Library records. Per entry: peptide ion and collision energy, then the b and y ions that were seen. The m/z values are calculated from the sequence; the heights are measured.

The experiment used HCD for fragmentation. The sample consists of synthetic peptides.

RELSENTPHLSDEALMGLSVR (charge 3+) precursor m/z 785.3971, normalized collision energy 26
175.12 20 y1
415.70 8 b7^2
531.32 23 y5
532.76 100 b9^2
589.30 64 y11^2
589.30 64 b10^2
615.31 7 b5
632.82 11 b11^2
662.37 14 y6
690.33 35 b12^2
729.35 9 b6
754.85 39 b13^2
762.90 46 y14^2
775.45 21 y7
790.37 36 b14^2
830.40 51 b7
846.49 12 y8
846.91 32 b15^2
912.43 21 b16^2
975.53 24 y9
1090.54 24 b20^2
1090.56 24 y10
1177.59 58 y11
1177.60 58 b10
1290.67 30 y12

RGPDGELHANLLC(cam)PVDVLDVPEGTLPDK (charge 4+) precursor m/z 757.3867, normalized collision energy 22
147.11 1 y1
262.14 1 y2
359.19 17 y3
428.72 44 y8^2
472.28 3 y4
478.26 7 y9^2
478.57 1 b13^3
510.92 1 b14^3
543.94 1 b15^3
582.29 12 b16^3
592.31 4 y11^2
615.31 26 b17^3
630.35 4 y6
641.85 1 y12^2
653.00 17 b18^3
691.35 14 b19^3
717.35 55 b13^2
724.37 7 b20^3
725.36 3 b7
759.39 4 y7
797.42 1 y15^2
815.41 12 b15^2
856.44 100 y8
872.93 49 b16^2
922.46 35 b17^2
922.47 35 b26^3
955.51 6 y9
979.00 4 b18^2
1036.52 27 b19^2
1070.54 19 y10
1086.05 17 b20^2
1183.62 5 y11
1433.70 1 b13

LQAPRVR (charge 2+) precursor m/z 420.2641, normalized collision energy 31
175.12 64 y1
242.15 100 b2
264.17 32 y4^2
274.19 10 y2
299.69 36 y5^2
313.19 21 b3
333.21 1 b6^2
363.72 74 y6^2
430.29 3 y3
527.34 45 y4
566.34 22 b5
598.38 70 y5
665.41 14 b6
726.44 18 y6

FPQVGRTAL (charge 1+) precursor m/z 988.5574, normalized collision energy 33
245.13 28 b2
373.19 88 b3
460.29 15 y4
472.26 80 b4
517.31 33 y5
529.28 25 b5
616.38 32 y6
685.38 100 b6
744.44 37 y7
786.43 35 b7
841.49 33 y8
857.46 49 b8

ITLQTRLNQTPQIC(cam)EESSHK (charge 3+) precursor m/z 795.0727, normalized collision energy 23
147.11 2 y1
215.14 13 b2
456.28 4 b4
470.78 3 b8^2
495.22 2 y8^2
534.81 21 b9^2
585.34 38 b10^2
587.28 3 y5
607.78 100 y10^2
658.30 12 y11^2
697.89 18 b12^2
716.32 4 y6
722.33 5 y12^2
754.43 12 b13^2
779.35 5 y13^2
826.51 4 b7
876.35 24 y7
940.56 9 b8
964.47 14 y16^2
989.44 15 y8
1028.50 15 y17^2
1068.62 9 b9
1085.04 18 y18^2
1169.66 44 b10
1214.55 62 y10
1315.59 4 y11

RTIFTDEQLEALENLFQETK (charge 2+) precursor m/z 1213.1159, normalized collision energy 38
147.11 31 y1
248.16 48 y2
377.20 19 y3
505.26 21 y4
617.31 45 b10^2
652.33 39 y5
652.83 30 b11^2
734.38 100 b6
863.43 44 b7
991.48 58 b8
1104.57 35 b9
1233.61 67 b10
1304.65 77 b11

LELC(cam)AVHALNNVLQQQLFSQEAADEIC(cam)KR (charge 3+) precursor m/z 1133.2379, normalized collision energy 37
175.12 53 y1
243.13 63 b2
303.21 12 y2
356.22 18 b3
446.22 20 y7^2
463.24 36 y3
481.74 3 y8^2
516.25 4 b4
546.26 3 y9^2
561.29 12 b10^2
576.33 38 y4
587.29 16 b5
618.31 38 b11^2
667.85 19 b12^2
686.35 16 b6
705.37 100 y5
724.39 5 b13^2
727.34 4 y12^2
788.42 3 b14^2
820.40 31 y6
823.41 37 b7
852.45 7 b15^2
891.44 44 y7
894.45 53 b8
916.48 5 b16^2
962.47 69 y8
1007.53 34 b9
1091.52 50 y9
1121.58 24 b10
1219.57 27 y10
1235.62 38 b11
1306.61 69 y11
1334.69 43 b12
1411.69 3 b25^2
1447.77 23 b13
1453.67 60 y12
1566.76 23 y13
1575.83 10 b14
1694.82 8 y14
1703.89 3 b15
1822.88 6 y15

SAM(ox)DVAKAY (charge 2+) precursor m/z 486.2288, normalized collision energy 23
159.08 18 b2
182.08 34 y1
253.12 19 y2
276.16 1 y5^2
306.11 7 b3
360.17 4 b7^2
381.21 13 y3
395.69 9 b8^2
407.19 100 y7^2
421.14 12 b4
442.71 14 y8^2
452.25 33 y4
520.21 15 b5
551.32 12 y5
591.24 12 b6
666.35 36 y6
719.34 7 b7
790.38 29 b8
813.38 29 y7
884.42 1 y8

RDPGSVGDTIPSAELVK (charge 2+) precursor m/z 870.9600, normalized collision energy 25
147.11 33 y1
246.18 28 y2
272.14 78 b2
359.27 13 y3
488.31 8 y4
499.75 6 b10^2
548.28 5 b11^2
627.31 6 b13^2
691.83 41 b14^2
743.43 51 y7
748.37 34 b15^2
784.36 46 b8
792.91 21 y16^2
797.91 11 b16^2
885.41 5 b9
957.56 29 y9
998.49 100 b10
1072.59 10 y10
1253.61 10 b13
1382.65 38 b14
1469.78 38 y15
1495.74 19 b15
1594.81 17 b16

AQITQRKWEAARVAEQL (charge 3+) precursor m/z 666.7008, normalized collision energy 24
132.10 22 y1
200.10 88 b2
260.16 9 y2
313.19 13 b3
389.20 2 y3
413.75 5 b7^2
414.23 5 b4
506.79 21 b8^2
559.31 1 y5
571.31 19 b9^2
586.81 3 y10^2
606.83 5 b10^2
642.35 2 b11^2
650.85 2 y11^2
698.39 2 b6
715.41 3 y6
720.40 5 b12^2
728.90 3 y12^2
769.93 6 b13^2
786.45 6 y7
792.93 13 y13^2
805.45 11 b14^2
826.49 12 b7
843.46 82 y14^2
857.48 14 y8
869.97 40 b15^2
900.00 100 y15^2
934.00 38 b16^2
986.53 13 y9
1172.61 7 y10

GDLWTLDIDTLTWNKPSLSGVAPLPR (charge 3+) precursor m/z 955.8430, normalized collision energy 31
175.12 6 y1
272.17 12 y2
286.14 100 b3
472.22 13 b4
482.31 14 y4
547.32 7 y11^2
553.35 15 y5
573.27 3 b5
611.37 8 y12^2
686.35 9 b6
709.44 11 y7
761.43 6 y14^2
796.47 15 y8
811.95 11 y15^2
868.50 6 y16^2
909.55 3 y9
914.46 2 b8
919.02 12 y17^2
976.53 14 y18^2
1090.59 27 y20^2
1093.64 80 y11
1221.73 8 y12
1335.77 13 y13
1521.85 8 y14
1622.90 7 y15

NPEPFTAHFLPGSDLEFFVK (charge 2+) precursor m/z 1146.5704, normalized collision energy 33
147.11 23 y1
212.10 43 b2
246.18 29 y2
341.15 41 b3
393.25 28 y3
438.20 1 b4
540.32 34 y4
577.79 1 b10^2
585.27 5 b5
686.31 4 b6
698.34 1 b13^2
755.85 10 b14^2
757.35 8 b7
768.40 5 y13^2
782.44 16 y6
812.39 10 b15^2
854.44 4 y15^2
876.92 13 b16^2
894.41 26 b8
897.47 5 y7
927.97 1 y16^2
950.45 4 b17^2
976.50 25 y17^2
984.50 4 y8
1023.98 1 b18^2
1041.02 2 y18^2
1041.48 32 b9
1089.55 5 y19^2
1138.58 100 y10
1154.56 37 b10
1251.66 25 y11
1395.67 1 b13
1398.73 17 y12
1510.70 3 b14
1535.79 13 y13
1606.83 6 y14
1623.78 1 b15
1752.82 2 b16
1952.00 3 y17